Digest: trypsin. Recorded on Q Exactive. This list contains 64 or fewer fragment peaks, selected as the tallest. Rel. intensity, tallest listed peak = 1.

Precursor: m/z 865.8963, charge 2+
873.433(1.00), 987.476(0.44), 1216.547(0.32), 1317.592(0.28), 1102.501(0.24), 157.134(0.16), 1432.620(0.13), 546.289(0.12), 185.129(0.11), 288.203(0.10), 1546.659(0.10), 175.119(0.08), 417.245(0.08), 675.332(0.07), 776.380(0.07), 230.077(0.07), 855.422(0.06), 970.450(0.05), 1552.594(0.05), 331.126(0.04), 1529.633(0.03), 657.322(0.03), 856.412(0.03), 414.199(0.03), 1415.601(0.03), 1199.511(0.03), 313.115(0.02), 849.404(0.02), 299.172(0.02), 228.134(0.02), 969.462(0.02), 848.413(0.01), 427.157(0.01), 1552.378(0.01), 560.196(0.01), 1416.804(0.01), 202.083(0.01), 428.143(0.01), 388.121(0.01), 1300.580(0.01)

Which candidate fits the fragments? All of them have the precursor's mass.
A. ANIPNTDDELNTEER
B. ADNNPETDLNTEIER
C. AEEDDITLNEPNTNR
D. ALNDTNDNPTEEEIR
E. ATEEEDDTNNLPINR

Pick D, ALNDTNDNPTEEEIR.

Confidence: confident, 99%
Explained peaks: y1 = 175.119, y2 = 288.203, y3 = 417.245, y4 = 546.289, y5 = 675.332, y6 = 776.380, y7 = 873.433, y8 = 987.476, y9 = 1102.501, y10 = 1216.547, y11 = 1317.592, y12 = 1432.620, y13 = 1546.659, b2 = 185.129, b3 = 299.172, b4 = 414.199, y5-18 = 657.322, y7-18 = 855.422, y7-17 = 856.412, y8-18 = 969.462, y8-17 = 970.450, y10-17 = 1199.511, y12-17 = 1415.601, y13-17 = 1529.633, a2 = 157.134, internal ND-28 = 202.083, internal LN = 228.134, internal ND = 230.077, internal NDT-18 = 313.115, internal NDT = 331.126